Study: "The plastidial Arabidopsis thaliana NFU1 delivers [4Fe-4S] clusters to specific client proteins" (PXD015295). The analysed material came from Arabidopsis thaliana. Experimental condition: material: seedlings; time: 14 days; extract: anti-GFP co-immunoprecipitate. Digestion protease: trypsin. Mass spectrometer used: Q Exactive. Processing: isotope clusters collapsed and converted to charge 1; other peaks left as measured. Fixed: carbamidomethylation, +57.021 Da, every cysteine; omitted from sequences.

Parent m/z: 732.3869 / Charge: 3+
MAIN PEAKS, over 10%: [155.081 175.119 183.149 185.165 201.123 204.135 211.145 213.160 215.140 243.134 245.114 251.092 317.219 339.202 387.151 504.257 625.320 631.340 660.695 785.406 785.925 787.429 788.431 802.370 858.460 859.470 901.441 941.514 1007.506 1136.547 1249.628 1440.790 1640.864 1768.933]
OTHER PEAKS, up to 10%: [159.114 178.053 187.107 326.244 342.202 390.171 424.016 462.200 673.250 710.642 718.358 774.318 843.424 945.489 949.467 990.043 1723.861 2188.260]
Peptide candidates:
* TDPLQAEPGTIRGDLAVQTGR	90%
PTMs: none
Formula: C92H155N29O33
Mass error: +2.1 ppm
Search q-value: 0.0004
Residues the ladder does not order: T1-D2, P8-G13, D14-L15, A16-G20
Annotated peaks: 175.119: y1, 339.202: int. PLQ, 631.340: y6, 785.406: y15^2, 859.470: y8, 941.514: y18^2, 990.043: y19^2, 1440.790: y14, 1640.864: y16, 1768.933: y17